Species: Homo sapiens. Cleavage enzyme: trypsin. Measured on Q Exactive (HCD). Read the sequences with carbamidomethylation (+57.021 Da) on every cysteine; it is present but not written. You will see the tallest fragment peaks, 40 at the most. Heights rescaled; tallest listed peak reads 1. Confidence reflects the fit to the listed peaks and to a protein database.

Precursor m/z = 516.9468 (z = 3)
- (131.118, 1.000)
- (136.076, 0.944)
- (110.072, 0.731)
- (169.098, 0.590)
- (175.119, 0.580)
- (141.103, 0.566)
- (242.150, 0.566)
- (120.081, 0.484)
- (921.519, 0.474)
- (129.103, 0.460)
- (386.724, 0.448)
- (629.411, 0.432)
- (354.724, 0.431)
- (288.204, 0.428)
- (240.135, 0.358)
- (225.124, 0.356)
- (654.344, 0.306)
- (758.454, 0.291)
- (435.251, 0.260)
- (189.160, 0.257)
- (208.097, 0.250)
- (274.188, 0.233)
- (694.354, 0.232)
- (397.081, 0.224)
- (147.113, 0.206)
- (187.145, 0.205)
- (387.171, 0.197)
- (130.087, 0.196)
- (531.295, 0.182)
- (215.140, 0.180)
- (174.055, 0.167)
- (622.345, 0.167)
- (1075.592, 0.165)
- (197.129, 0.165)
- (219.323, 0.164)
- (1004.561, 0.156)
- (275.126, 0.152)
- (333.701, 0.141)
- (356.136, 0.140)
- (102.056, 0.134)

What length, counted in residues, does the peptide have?
The peptide is 12 residues long.

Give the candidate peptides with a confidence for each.
LQPAAM[Oxidation]YEIK[GG]VR [confident, 99%]

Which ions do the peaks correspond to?
immonium E 102.06, immonium Y 136.08, y1 175.12, b2-17 225.12, internal PAA 240.14, b2 242.15, y2 274.19, internal PAAM[Oxidation] 387.17, y10-64^2+ 622.35, y4 629.41, y10^2+ 654.34, y5 758.45, y6 921.52, y7-64 1004.56, y8-64 1075.59

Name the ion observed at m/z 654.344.
m/z 654.344 is due to y10^2+, that is, the last 10 residues (PAAMYEIKVR), charge 2+.

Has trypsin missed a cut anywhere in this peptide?
None were missed.

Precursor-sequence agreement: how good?
Calculated m/z: 516.9449; error: +3.6 ppm.